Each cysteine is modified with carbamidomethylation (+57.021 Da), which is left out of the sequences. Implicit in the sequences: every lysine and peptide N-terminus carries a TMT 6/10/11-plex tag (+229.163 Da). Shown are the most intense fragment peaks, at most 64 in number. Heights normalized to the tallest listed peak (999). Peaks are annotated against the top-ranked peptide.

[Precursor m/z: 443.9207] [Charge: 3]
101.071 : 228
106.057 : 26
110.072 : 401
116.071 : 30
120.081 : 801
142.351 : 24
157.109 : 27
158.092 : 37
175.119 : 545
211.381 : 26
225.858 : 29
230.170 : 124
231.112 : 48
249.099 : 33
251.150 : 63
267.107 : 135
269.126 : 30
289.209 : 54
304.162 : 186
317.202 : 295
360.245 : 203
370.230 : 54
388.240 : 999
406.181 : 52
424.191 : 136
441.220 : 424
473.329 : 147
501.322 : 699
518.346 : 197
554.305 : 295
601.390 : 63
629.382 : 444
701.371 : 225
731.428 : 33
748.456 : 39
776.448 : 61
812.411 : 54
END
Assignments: imm. Q (101.07), imm. H (110.07), imm. F (120.08), y1-H2O (157.11), y1-NH3 (158.09), y1 (175.12), tag ion (230.17), int(HE-H2O) (249.10), int(LH) (251.15), int(HE) (267.11), a1 (289.21), y2 (304.16), b1 (317.20), a2 (360.25), b2-H2O (370.23), b2 (388.24), y3-NH3 (424.19), y3 (441.22), a3 (473.33), b3 (501.32), y4 (554.31), a4 (601.39), b4 (629.38), y5 (701.37), a5 (748.46), b5 (776.45), y6-NH3 (812.41)
Sequence: SALQFLHER (99%)
PTMs: only the fixed ones
Elemental formula: C57[13C]4H97N16[15N]O16
Explained intensity: 93%
Backbone bonds with an ion: 8 of 8
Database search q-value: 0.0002
Protein: Serine/threonine-protein kinase ULK3 (ULK3, Q6PHR2)
Position in protein: 123-131
Organism: Homo sapiens
Neutral mass: 1328.740 Da
Cleavage: one end was not made by the enzyme
Order not shown by the fragments: none

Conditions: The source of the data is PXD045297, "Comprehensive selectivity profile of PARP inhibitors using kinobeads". Species: Homo sapiens. Conditions of this sample: material: lysate mix of HEK293, K-562, HepG2 cells and placenta; method: kinobeads pull-down, TMT labelled. Proteins were digested with trypsin.